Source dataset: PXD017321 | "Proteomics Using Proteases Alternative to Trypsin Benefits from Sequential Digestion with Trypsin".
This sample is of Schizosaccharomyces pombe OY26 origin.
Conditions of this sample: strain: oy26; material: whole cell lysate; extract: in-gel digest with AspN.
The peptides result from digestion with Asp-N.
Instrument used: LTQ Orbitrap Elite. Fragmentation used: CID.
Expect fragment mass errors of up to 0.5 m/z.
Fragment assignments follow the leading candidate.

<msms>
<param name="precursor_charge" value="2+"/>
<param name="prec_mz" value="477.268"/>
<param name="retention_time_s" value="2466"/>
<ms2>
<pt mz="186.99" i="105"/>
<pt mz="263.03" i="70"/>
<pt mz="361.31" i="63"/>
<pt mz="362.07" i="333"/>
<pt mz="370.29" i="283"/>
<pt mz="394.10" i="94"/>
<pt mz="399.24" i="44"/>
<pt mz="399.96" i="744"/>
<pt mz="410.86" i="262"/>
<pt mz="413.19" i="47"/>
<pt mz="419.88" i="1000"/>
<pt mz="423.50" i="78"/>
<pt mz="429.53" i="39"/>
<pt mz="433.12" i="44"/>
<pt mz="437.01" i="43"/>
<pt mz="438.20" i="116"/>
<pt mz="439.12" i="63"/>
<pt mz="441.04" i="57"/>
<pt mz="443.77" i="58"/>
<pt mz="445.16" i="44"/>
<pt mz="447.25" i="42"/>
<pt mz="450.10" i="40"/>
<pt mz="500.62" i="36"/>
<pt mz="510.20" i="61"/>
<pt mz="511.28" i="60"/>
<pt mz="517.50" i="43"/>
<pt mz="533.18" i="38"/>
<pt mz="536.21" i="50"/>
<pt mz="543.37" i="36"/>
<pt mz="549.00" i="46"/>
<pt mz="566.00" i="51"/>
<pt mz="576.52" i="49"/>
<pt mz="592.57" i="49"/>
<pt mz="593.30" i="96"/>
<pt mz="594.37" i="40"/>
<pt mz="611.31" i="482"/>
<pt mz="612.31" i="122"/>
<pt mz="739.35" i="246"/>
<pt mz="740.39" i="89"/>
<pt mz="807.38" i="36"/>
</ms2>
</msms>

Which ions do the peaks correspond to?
[(510.20, "y4"), (611.31, "y5 +T"), (739.35, "y6 +K"), (370.29, "y6^2"), (419.88, "y7^2 +V"), (807.38, "b7"), (593.30, "y5-H2O"), (410.86, "y7-H2O^2"), (186.99, "a2"), (594.37, "y5-H2O+i"), (612.31, "y5+i"), (740.39, "y6+i")]

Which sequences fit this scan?
  DVKTSYIK - 0.99

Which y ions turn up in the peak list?
y4, y5, y6 and y7.

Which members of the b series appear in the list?
b7.

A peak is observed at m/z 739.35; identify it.
The ion y6 accounts for m/z 739.35: the last 6 residues (KTSYIK), charge 1+.

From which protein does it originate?
Dolichyl-diphosphooligosaccharide--protein glycosyltransferase subunit wbp1 (wbp1, O59866), residues 48 to 55.